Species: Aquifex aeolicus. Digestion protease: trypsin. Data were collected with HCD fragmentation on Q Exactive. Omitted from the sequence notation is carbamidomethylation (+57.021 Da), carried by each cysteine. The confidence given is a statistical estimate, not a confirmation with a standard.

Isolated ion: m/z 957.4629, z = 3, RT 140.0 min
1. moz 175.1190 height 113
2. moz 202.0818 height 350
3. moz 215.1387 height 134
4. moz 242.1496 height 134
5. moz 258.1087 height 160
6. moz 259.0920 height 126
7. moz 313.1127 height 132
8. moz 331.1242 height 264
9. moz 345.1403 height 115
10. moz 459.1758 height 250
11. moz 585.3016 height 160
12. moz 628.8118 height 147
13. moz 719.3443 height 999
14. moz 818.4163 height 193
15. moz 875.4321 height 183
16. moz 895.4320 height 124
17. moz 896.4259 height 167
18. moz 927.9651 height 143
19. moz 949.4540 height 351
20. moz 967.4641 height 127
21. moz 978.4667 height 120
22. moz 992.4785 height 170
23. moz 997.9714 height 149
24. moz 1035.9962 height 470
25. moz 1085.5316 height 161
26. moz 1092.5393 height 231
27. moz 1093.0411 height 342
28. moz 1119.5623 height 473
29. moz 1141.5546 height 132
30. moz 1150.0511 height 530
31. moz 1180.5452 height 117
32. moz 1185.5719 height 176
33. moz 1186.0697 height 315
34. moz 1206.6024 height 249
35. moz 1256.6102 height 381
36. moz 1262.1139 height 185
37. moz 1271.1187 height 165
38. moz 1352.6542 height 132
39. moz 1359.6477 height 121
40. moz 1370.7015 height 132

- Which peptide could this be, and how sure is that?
  * NSEQLDISELQEDIHGIMVPGGFGER, 99%

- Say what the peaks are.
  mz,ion
719.3443,y7
1150.0511,y21²⁺
1119.5623,y11
1035.9962,y19²⁺
1256.6102,y12
949.4540,y9
202.0818,b2
1093.0411,y20²⁺ isotope
331.1242,b3
459.1758,b4
1206.6024,y22²⁺
1092.5393,y20²⁺
818.4163,y8
1262.1139,y23-NH3²⁺
992.4785,y18²⁺
258.1087,internal EQ
628.8118,y12²⁺
927.9651,y17²⁺
242.1496,internal QL
1141.5546,y21-NH3²⁺
313.1127,b3-H2O
345.1403,internal SEQ
175.1190,y1

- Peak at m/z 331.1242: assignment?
  You are looking at b3 at m/z 331.1242, which corresponds to the first 3 residues (NSE), charge 1+.

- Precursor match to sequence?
  theoretical_mz=957.4590; error=+4.1 ppm.

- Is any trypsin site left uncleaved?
  The peptide contains none.

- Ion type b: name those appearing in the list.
  b2, b3 and b4.